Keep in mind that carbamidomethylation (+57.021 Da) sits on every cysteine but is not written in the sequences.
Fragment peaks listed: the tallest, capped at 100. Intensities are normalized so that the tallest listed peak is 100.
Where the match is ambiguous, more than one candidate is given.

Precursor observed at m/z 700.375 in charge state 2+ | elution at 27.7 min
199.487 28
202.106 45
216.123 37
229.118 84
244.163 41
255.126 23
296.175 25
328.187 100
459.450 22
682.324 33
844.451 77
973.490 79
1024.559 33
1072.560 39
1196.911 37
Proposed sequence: LDVVEGTTNNLPK
Confidence: highly likely
Modified residues: none | Molecular formula: C60H102N16O22 | Calculated mass: 1398.7355 Da | Explained intensity: 60% | Cleavages seen: 5 of 12 | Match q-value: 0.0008 | Observed mass: 1398.735 Da
Fragment ions:
ion	m/z
y2 +PK	244.163
y8	844.451
y9 +E	973.490
y10 +V	1072.560
b2 +LD	229.118
b3 +V	328.187

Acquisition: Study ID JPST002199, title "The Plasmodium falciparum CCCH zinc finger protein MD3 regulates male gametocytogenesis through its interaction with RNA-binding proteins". The study asks how the CCCH zinc finger protein MD3 controls male gametocyte development in Plasmodium falciparum. Proximity labelling (BioID) of MD3 in gametocytes, followed by mass spectrometry of the biotinylated proteins, was used to map its interaction network. Experimental condition: organism: Plasmodium falciparum. The peptides come from proteins digested with trypsin. Fragmentation mode: HCD.